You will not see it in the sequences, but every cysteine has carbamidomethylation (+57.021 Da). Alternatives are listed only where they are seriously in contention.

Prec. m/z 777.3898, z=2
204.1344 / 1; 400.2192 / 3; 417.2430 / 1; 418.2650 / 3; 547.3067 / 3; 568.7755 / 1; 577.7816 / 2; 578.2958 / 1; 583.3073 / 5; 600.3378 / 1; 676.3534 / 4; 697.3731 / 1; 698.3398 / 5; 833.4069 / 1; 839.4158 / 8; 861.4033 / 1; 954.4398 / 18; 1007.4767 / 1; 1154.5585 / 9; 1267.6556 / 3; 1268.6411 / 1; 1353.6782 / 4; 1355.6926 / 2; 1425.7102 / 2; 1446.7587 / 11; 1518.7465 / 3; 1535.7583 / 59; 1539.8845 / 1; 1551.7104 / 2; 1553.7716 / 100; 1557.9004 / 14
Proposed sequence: QASLK[+72.0211]DYEETIGK
Confidence: 0.75
Neutral mass: 1552.765 Da
Explained peaks: prec = 1553.7716 | y8 = 954.4398 | y9 = 1154.5585 | y7 = 839.4158 | b6-NH3 = 698.3398 | b5-NH3 = 583.3073 | y6 = 676.3534 | y10 = 1267.6556 | y4 = 418.2650 | b4 = 400.2192 | y5 = 547.3067 | y9^2 = 577.7816 | y12 = 1425.7102 | b5 = 600.3378 | b7-NH3 = 861.4033 | y9-H2O^2 = 568.7755 | y2 = 204.1344 | b8 = 1007.4767

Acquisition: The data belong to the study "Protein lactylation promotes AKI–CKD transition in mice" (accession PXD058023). Sample: Mus musculus. Cleavage enzyme: trypsin. Recorded on timsTOF Pro. These are deconvoluted peaks, so an ion of higher charge, the precursor included, can appear at its 1+ m/z.